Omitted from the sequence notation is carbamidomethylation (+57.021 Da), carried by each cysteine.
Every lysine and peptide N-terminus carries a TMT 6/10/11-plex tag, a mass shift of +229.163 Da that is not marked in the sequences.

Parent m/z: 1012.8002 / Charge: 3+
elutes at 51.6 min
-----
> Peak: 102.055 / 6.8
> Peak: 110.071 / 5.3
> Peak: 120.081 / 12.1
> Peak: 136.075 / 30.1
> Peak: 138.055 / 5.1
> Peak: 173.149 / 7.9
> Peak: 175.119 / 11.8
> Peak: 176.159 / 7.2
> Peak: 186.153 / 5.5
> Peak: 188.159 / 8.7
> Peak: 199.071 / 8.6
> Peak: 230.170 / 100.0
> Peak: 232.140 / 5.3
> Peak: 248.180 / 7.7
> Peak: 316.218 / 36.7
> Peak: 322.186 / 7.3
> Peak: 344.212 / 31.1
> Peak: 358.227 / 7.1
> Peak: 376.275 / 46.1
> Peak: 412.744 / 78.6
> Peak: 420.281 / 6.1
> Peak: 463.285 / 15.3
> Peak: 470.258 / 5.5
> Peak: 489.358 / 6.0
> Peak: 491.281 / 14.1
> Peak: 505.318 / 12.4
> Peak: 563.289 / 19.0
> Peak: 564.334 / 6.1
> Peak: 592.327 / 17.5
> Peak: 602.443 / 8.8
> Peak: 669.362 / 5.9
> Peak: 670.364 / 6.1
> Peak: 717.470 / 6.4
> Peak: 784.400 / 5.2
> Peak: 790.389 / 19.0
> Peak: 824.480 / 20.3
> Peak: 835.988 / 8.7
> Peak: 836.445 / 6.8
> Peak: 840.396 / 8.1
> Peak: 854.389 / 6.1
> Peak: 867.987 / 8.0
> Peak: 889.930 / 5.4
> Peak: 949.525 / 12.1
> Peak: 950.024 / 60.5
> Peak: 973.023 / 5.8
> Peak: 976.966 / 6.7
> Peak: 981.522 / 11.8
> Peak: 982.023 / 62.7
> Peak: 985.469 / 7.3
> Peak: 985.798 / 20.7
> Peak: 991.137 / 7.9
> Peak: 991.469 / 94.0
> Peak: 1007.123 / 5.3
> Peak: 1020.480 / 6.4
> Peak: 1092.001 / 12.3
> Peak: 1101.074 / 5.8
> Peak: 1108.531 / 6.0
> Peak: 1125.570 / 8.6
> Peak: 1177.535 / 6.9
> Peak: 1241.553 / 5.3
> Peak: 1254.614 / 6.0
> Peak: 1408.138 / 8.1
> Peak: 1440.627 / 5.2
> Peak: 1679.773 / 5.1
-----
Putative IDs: {"NFTM[+15.9949]DTESSVYN[+0.9840]FEGEDYREK": "90%"}
Molecular formula: C126[13C]8H196N28[15N]2O48S
Calculated mass: 3035.3748 Da
Precursor error: +1.3 ppm
Backbone bonds with an ion: 12 of 20
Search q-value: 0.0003
Source protein: SWI/SNF-related matrix-associated actin-dependent regulator of chromatin subfamily A member 5 (Smarca5, Q91ZW3)
Residues: 701-721
Organism: Mus musculus
Peak annotations: 230.170 -> tag ion, 991.469 -> prec-CH4SO+++, 412.744 -> y_4++, 376.275 -> y_1, 316.218 -> a_1, 344.212 -> b_1, 136.075 -> imm(Y), 824.480 -> y_4, 563.289 -> y_7++, 790.389 -> b_5-CH4SO, 592.327 -> b_3, 463.285 -> a_2, 491.281 -> b_2, 505.318 -> y_2, 1092.001 -> y_16++, 120.081 -> imm(F), 1125.570 -> y_7, 840.396 -> y_11++, 102.055 -> imm(E), 1020.480 -> b_7-CH4SO, 854.389 -> b_5, 564.334 -> a_3, 1254.614 -> y_8, 470.258 -> y_5++, 889.930 -> y_12++, 1007.123 -> prec-NH3+++, 1679.773 -> y_11

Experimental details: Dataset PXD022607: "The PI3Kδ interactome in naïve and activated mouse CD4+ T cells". The sample was prepared from Mus musculus. Sample conditions: material: CD4+ T cell blasts; extract: streptavidin affinity purification; mixed: p110δ-AviTag vs control pull-down, unstimulated vs TCR-stimulated. The digesting enzyme was trypsin. Spectra were acquired by HCD fragmentation; the instrument was Q Exactive Plus.